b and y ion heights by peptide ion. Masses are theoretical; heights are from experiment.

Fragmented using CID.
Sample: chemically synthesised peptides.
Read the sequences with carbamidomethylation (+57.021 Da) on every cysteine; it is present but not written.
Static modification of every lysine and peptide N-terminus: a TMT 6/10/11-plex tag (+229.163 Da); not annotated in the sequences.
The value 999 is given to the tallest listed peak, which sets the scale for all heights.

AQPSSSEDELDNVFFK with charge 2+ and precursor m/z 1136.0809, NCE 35
376.276; 150 y1+
429.266; 330 b2+
523.344; 230 y2+
613.351; 60 b4+
670.413; 410 y3+
700.383; 60 b5+
769.481; 120 y4+
787.415; 40 b6+
883.524; 999 y5+
916.457; 140 b7+
921.952; 40 y14++
998.551; 170 y6+
1031.484; 679 b8+
1111.635; 180 y7+
1160.527; 180 b9+
1240.677; 470 y8+
1273.611; 100 b10+
1355.704; 130 y9+
1388.638; 819 b11+
1484.747; 60 y10+
1502.681; 150 b12+
1571.779; 80 y11+
1601.749; 200 b13+
1658.811; 50 y12+
1745.843; 30 y13+
1748.818; 130 b14+
1842.896; 400 y14+
1895.886; 100 b15+
1970.954; 10 y15+

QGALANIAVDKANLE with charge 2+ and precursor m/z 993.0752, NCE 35
358.229; 50 b1+
415.250; 50 b2+
486.287; 150 b3+
509.293; 20 y7++
599.371; 150 b4+
601.353; 20 y9++
658.375; 50 y10++
670.409; 120 b5+
750.435; 30 y12++
770.467; 130 b11++
784.451; 270 b6+
785.954; 100 y13++
803.482; 380 y5+
805.985; 200 b12++
814.464; 80 y14++
863.007; 579 b13++
897.536; 330 b7+
918.509; 370 y6+
919.549; 999 b14++
968.573; 170 b8+
1017.578; 50 y7+
1067.641; 70 b9+
1088.615; 170 y8+
1182.668; 240 b10+
1201.699; 70 y9+
1315.742; 90 y10+
1386.779; 80 y11+
1499.863; 40 y12+
1570.900; 10 y13+
1627.922; 30 y14+
1725.006; 10 b13+

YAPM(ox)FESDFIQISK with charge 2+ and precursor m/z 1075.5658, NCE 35
376.276; 285 y1+
393.234; 285 b1+
463.308; 428 y2+
464.271; 856 b2+
576.392; 285 y3+
704.450; 428 y4+
817.534; 143 y5+
964.603; 999 y6+
984.470; 285 b6+
1166.662; 285 y8+
1186.529; 428 b8+
1442.773; 143 y10+
1446.681; 143 b10+
1686.861; 428 y12+
1687.824; 428 b12+

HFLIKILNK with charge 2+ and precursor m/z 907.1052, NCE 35
358.747; 20 y4++
367.229; 410 b1+
376.276; 350 y1+
490.319; 579 y2+
514.298; 549 b2+
537.376; 50 y5++
549.365; 80 b5++
593.918; 70 y6++
603.403; 649 y3+
605.907; 150 b6++
627.382; 699 b3+
650.460; 180 y7++
662.449; 210 b7++
716.487; 639 y4+
719.471; 260 b8++
723.994; 430 y8++
740.466; 539 b4+
1073.745; 999 y5+
1097.724; 679 b5+
1186.829; 619 y6+
1210.808; 679 b6+
1299.913; 739 y7+
1323.892; 549 b7+
1437.935; 450 b8+
1446.981; 639 y8+

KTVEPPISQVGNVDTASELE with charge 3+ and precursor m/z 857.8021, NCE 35
261.145; 30 y2+
294.218; 10 b1++
344.742; 10 b2++
394.276; 40 b3++
458.797; 340 b4++
477.219; 40 y4+
507.323; 50 b5++
548.256; 30 y5+
555.850; 20 b6++
587.428; 20 b1+
612.392; 480 b7++
649.304; 40 y6+
655.908; 80 b8++
688.476; 40 b2+
719.937; 270 b9++
764.331; 240 y7+
769.471; 460 b10++
787.544; 90 b3+
797.982; 150 b11++
904.538; 999 b13++
916.587; 60 b4+
962.051; 130 b14++
977.442; 60 y9+
1012.575; 130 b15++
1013.640; 70 b5+
1034.464; 170 y10+
1048.094; 280 b16++
1091.610; 100 b17++
1110.692; 20 b6+
1133.532; 60 y11+
1156.131; 579 b18++
1212.673; 40 b19++
1261.591; 20 y12+
1348.623; 80 y13+
1558.760; 30 y15+
1655.812; 50 y16+

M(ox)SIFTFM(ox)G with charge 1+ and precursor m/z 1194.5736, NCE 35
370.143; 10 y3+
377.206; 80 b1+
464.238; 100 b2+
577.322; 380 b3+
618.259; 20 y5+
724.390; 629 b4+
731.343; 10 y6+
818.375; 40 y7+
825.438; 619 b5+
972.506; 999 b6+
1119.542; 789 b7+

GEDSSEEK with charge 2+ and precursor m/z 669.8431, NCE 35
287.192; 40 b1+
376.276; 240 y1+
416.234; 140 b2+
505.318; 210 y2+
531.261; 999 b3+
618.293; 70 b4+
634.361; 90 y3+
705.325; 40 b5+
721.393; 60 y4+
808.425; 929 y5+
834.368; 180 b6+
923.452; 160 y6+
963.410; 250 b7+
1052.495; 30 y7+

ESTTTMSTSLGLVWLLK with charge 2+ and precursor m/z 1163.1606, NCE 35
359.213; 100 b1+
376.276; 390 y1+
446.245; 100 b2+
489.360; 360 y2+
547.292; 140 b3+
585.894; 20 y8++
602.444; 370 y3+
629.410; 20 y9++
648.340; 200 b4+
679.934; 20 y10++
749.388; 310 b5+
788.523; 999 y4+
880.428; 380 b6+
887.592; 460 y5+
940.542; 80 y15++
967.460; 280 b7+
984.058; 20 y16++
1000.676; 170 y6+
1057.697; 769 y7+
1068.508; 250 b8+
1155.540; 10 b9+
1170.781; 130 y8+

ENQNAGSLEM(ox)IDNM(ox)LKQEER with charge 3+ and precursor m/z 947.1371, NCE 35
646.845; 999 y8++
898.940; 599 y12++
1172.574; 200 b9+
1268.625; 400 b18++
1333.146; 400 b19++
1547.721; 400 b12+

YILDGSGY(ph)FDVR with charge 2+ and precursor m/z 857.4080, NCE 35
274.187; 340 y2+
389.214; 10 y3+
393.234; 130 b1+
462.187; 10 y7++
490.697; 40 y8++
506.318; 170 b2+
536.283; 20 y4+
548.211; 20 y9++
604.753; 40 y10++
619.402; 170 b3+
661.295; 20 y11++
734.429; 999 b4+
779.312; 100 y5+
791.450; 110 b5+
836.334; 350 y6+
878.482; 60 b6+
923.366; 30 y7+
935.504; 50 b7+
980.387; 709 y8+
1095.414; 90 y9+
1178.533; 30 b8+
1208.498; 130 y10+
1321.582; 80 y11+
1325.602; 30 b9+
1440.629; 529 b10+
1539.697; 110 b11+